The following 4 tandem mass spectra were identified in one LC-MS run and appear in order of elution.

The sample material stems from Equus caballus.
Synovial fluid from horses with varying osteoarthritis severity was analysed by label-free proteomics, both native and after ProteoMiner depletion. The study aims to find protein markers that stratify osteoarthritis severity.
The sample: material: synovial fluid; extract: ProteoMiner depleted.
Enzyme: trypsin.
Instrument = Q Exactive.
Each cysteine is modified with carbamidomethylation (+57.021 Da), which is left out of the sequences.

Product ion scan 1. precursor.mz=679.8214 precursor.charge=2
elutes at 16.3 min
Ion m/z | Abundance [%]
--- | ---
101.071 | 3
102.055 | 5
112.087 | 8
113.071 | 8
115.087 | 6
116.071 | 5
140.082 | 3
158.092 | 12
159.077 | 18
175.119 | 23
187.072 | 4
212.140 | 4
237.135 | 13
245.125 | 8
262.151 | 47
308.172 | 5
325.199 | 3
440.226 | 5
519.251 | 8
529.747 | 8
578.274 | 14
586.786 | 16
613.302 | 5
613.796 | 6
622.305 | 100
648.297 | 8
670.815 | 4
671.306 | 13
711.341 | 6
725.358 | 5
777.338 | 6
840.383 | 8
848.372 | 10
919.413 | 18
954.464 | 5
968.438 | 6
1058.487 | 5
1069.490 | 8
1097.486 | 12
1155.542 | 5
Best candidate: DAPRAAEEQESR [very high]
Chemical formula: C53H87N19O23
Explained intensity: 88%
Precursor neutral mass: 1357.628 Da
Assigned peaks:
imm(Q): 101.071
imm(E): 102.055
imm(R-NH3): 112.087
y1-NH3: 158.092
a2: 159.077
y1: 175.119
b2: 187.072
y2-NH3: 245.125
y2: 262.151
internal-APR: 325.199
b4: 440.226
y4: 519.251
y9-NH3 2+: 529.747
y10-NH3 2+: 578.274
y10 2+: 586.786
y11-H2O 2+: 613.302
y11-NH3 2+: 613.796
y11 2+: 622.305
y5: 648.297
precursor-H2O 2+: 670.815
precursor-NH3 2+: 671.306
b7: 711.341
y6: 777.338
b8: 840.383
y7: 848.372
y8: 919.413
b9: 968.438
y9-NH3: 1058.487
a10: 1069.490
b10: 1097.486
y10-NH3: 1155.542

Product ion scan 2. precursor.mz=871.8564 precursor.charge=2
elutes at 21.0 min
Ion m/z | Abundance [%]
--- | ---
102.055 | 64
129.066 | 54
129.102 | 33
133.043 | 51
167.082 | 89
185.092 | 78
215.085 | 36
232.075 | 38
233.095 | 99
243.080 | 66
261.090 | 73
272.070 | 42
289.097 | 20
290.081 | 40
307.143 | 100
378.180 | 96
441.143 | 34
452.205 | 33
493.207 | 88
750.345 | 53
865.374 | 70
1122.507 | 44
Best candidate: EMECAGTVDGSIDACK [high]
Chemical formula: C67H111N19O29S3
Explained intensity: 79%
Precursor neutral mass: 1741.698 Da
Assigned peaks:
a1: 102.055
internal-AG: 129.066
y1-H2O: 129.102
imm(C(cam)): 133.043
internal-CA: 232.075
a2: 233.095
b2-H2O: 243.080
b2: 261.090
internal-EC-H2O: 272.070
internal-CAG: 289.097
internal-EC: 290.081
y2: 307.143
y3: 378.180
y4: 493.207
y7: 750.345
y8: 865.374
y11: 1122.507

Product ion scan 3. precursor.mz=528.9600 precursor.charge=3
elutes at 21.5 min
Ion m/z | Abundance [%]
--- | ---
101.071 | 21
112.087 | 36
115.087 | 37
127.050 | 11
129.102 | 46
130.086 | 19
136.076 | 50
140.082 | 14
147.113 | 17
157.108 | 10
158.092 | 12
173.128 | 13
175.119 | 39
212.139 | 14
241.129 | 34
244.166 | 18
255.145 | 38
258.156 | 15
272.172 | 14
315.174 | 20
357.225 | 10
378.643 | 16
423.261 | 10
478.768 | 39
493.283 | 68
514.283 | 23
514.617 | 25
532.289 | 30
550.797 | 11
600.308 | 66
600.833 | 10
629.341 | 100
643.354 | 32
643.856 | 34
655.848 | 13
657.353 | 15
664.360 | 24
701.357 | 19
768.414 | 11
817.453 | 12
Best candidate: TRQVDTVRPPYPR [very high]
Chemical formula: C69H113N23O20
Explained intensity: 66%
Precursor neutral mass: 1583.858 Da
Assigned peaks:
imm(Q): 101.071
imm(R-NH3): 112.087
imm(Y): 136.076
y1-H2O: 157.108
y1-NH3: 158.092
y1: 175.119
b2-NH3: 241.129
y2-NH3: 255.145
b2: 258.156
y2: 272.172
y5 2+: 315.174
internal-TVR: 357.225
b8 2+: 478.768
y8 2+: 493.283
y4: 532.289
y9 2+: 550.797
b5: 600.308
y5: 629.341
y11-NH3 2+: 655.848
b11 2+: 657.353
y11 2+: 664.360
b6: 701.357
y6-NH3: 768.414

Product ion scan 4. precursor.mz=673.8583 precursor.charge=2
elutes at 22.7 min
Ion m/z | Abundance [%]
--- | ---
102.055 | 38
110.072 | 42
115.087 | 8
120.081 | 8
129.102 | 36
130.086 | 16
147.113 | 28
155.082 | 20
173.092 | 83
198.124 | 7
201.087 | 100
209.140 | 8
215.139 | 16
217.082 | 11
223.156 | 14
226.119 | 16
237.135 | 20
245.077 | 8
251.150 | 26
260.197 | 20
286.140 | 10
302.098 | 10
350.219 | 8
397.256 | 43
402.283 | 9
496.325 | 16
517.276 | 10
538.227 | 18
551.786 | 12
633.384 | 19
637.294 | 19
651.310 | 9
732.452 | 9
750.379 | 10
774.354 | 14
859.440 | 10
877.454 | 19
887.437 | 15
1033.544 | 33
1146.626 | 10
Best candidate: AEIGDEVHVHLK [very high]
Chemical formula: C59H95N17O19
Explained intensity: 74%
Precursor neutral mass: 1345.702 Da
Assigned peaks:
imm(E): 102.055
imm(H): 110.072
y1-H2O: 129.102
y1-NH3: 130.086
y1: 147.113
a2: 173.092
b2: 201.087
internal-VH-CO: 209.140
internal-DE-CO: 217.082
internal-HL-CO: 223.156
internal-VH: 237.135
internal-DE: 245.077
internal-HL: 251.150
y2: 260.197
internal-IGD: 286.140
internal-GDE: 302.098
internal-VHL: 350.219
y3: 397.256
y4: 496.325
y9 2+: 517.276
y5: 633.384
y6: 732.452
y9: 1033.544
y10: 1146.626